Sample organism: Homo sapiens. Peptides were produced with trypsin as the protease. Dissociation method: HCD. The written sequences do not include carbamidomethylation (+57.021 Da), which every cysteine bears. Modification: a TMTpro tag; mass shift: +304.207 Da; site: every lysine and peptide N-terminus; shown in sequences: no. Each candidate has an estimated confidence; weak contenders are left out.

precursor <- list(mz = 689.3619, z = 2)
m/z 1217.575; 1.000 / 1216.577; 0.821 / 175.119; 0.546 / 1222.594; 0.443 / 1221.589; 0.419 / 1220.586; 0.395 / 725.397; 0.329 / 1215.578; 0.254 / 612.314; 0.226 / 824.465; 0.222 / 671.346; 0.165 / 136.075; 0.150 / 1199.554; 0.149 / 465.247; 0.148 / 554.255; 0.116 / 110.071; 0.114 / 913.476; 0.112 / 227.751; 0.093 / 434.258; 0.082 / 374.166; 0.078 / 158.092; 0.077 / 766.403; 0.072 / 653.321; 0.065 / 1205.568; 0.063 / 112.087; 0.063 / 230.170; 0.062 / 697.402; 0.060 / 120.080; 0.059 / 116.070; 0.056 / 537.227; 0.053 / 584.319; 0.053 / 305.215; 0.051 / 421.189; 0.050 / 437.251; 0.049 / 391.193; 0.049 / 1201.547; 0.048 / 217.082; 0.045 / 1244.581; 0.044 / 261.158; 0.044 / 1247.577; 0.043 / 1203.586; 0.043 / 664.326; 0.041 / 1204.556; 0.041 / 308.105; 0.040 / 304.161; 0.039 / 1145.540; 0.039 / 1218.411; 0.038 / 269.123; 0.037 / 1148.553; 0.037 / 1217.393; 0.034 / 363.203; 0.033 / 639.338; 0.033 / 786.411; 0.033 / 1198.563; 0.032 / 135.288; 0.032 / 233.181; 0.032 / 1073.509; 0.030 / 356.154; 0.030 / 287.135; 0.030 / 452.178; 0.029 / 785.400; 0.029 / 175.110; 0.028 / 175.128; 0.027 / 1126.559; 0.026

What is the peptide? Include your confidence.
CFLVYSER (confident)

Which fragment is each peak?
175.119 = y1, 304.161 = y2, 391.193 = y3, 554.255 = y4, 653.321 = y5, 766.403 = y6, 913.476 = y7, 465.247 = b1, 612.314 = b2, 725.397 = b3, 824.465 = b4, 158.092 = y1-NH3, 287.135 = y2-NH3, 374.166 = y3-NH3, 537.227 = y4-NH3, 437.251 = a1, 584.319 = a2, 697.402 = a3, 112.087 = immonium R-NH3, 120.080 = immonium F, 136.075 = immonium Y, 305.215 = tag ion

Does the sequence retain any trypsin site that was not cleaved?
Count: 0.

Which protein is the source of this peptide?
Ribonucleoprotein PTB-binding 1 (RAVER1, Q8IY67), residues 161 to 168.

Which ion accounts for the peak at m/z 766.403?
Ion y6 is the peak at m/z 766.403: the last 6 residues (LVYSER), charge 1+.